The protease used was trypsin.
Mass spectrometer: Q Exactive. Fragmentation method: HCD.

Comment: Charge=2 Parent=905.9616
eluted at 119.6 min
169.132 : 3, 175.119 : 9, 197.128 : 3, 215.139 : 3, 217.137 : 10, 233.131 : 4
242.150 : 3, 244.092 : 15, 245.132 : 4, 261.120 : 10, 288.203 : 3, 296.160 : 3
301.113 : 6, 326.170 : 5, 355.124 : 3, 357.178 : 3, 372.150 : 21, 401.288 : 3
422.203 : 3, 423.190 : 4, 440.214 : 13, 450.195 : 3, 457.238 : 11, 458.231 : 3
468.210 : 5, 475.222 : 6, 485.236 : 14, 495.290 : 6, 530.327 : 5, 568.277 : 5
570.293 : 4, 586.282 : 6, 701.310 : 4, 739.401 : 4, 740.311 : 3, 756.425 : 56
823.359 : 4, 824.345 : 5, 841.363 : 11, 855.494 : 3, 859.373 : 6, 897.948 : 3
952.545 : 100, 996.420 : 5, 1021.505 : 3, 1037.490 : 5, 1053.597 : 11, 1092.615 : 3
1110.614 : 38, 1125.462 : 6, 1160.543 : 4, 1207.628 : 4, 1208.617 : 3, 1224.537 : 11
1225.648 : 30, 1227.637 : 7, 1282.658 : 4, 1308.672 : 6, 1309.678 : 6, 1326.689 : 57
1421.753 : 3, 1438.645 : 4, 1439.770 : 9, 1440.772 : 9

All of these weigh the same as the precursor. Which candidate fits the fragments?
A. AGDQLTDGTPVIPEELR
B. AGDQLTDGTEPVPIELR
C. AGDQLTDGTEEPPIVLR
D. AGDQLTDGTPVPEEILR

Answer: D

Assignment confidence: 99%
Annotated peaks: [(169.132, "int(PV-28)"), (175.119, "y_1"), (197.128, "int(PV)"), (215.139, "int(LT)"), (242.150, "int(QL)"), (244.092, "b_3"), (288.203, "y_2"), (301.113, "int(GDQ)"), (326.170, "int(VPE)"), (355.124, "b_4-17"), (357.178, "int(DQL)"), (372.150, "b_4"), (401.288, "y_3"), (457.238, "a_5"), (468.210, "b_5-17"), (485.236, "b_5"), (530.327, "y_4"), (568.277, "b_6-18"), (586.282, "b_6"), (701.310, "b_7"), (739.401, "y_6-17"), (756.425, "y_6"), (841.363, "b_9-18"), (855.494, "y_7"), (859.373, "b_9"), (952.545, "y_8"), (1037.490, "b_11-18"), (1053.597, "y_9"), (1110.614, "y_10"), (1207.628, "y_11-18"), (1208.617, "y_11-17"), (1225.648, "y_11"), (1308.672, "y_12-18"), (1309.678, "y_12-18 isotope"), (1326.689, "y_12"), (1421.753, "y_13-18"), (1439.770, "y_13"), (1440.772, "y_13 isotope")]